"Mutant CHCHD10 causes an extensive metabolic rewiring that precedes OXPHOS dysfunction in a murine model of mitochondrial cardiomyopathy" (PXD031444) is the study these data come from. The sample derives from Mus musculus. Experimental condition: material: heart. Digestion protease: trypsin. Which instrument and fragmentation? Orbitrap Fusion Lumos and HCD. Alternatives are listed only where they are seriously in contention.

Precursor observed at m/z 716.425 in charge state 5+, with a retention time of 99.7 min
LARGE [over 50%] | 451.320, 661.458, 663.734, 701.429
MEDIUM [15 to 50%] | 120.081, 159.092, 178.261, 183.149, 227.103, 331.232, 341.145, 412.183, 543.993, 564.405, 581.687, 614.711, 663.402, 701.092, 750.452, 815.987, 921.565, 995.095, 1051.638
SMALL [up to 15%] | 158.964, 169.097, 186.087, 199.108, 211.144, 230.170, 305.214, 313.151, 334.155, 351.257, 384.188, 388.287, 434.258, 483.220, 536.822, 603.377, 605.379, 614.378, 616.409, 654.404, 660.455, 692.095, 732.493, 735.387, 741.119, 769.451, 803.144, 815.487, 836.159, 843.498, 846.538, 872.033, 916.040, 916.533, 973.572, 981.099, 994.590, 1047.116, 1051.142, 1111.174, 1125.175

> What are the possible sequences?
[+304.2071]-ESK[+304.2071]K[+304.2071]EDLVFIFWAPENAPLK[+304.2071]
Assignment confidence: 99%
Could also be: none

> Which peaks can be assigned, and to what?
120.081: imm(F) | 159.092: imm(W) | 169.097: int. AP | 183.149: int. PL-28 | 186.087: int. NA | 199.108: int. PE-28 | 211.144: int. PL | 227.103: int. PE | 305.214: cleaved tag | 331.232: y3(2+) | 334.155: int. FW | 341.145: int. PEN | 412.183: int. APEN | 434.258: b1 | 451.320: y1 | 536.822: y7(2+) | 543.993: b6(3+) | 564.405: y2 | 581.687: b7(3+) | 614.711: b8(3+) | 661.458: y3 | 663.734: b9(3+) | 701.429: b10(3+) | 732.493: y4 | 750.452: b11(3+) | 815.487: b6(2+) | 815.987: b6(2+)+i | 836.159: b13(3+) | 846.538: y5 | 872.033: b7(2+) | 921.565: b8(2+) | 995.095: b9(2+) | 1051.638: b10(2+) | 1125.175: b11(2+)